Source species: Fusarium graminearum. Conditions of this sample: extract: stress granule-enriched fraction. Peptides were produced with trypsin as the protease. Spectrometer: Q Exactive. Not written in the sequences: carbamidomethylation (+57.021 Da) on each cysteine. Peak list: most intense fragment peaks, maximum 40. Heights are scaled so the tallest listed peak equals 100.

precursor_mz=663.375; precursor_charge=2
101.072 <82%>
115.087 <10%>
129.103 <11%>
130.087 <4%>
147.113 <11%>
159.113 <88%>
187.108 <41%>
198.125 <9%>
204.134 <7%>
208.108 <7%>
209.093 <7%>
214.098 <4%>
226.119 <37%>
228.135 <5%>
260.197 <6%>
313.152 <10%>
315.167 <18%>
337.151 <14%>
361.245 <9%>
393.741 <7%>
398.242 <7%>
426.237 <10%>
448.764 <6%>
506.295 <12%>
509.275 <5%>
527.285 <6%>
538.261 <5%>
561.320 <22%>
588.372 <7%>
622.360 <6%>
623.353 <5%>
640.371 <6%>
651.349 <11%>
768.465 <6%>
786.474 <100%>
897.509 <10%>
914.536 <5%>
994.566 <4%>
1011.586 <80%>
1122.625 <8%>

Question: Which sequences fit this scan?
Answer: SVQPQPTNITLK
Certainty: 0.99

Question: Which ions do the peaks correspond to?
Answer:
- y1, 147.113
- y2, 260.197
- y3, 361.245
- y5, 588.372
- y7, 786.474
- y7²⁺, 393.741
- y8, 914.536
- y9, 1011.586
- y9²⁺, 506.295
- b2, 187.108
- b3, 315.167
- y1-H2O, 129.103
- y1-NH3, 130.087
- y7-H2O, 768.465
- y8-NH3, 897.509
- y8-H2O²⁺, 448.764
- y9-NH3, 994.566
- y10-NH3, 1122.625
- y10-H2O²⁺, 561.320
- a2, 159.113
- internal QP-CO, 198.125
- internal QP, 226.119
- internal VQ, 228.135
- internal PTN, 313.152
- internal PTNI, 426.237
- internal PTNIT, 527.285
- internal PQPTN, 538.261
- internal PTNITL, 640.371
- internal PQPTNI, 651.349
- Q immonium, 101.072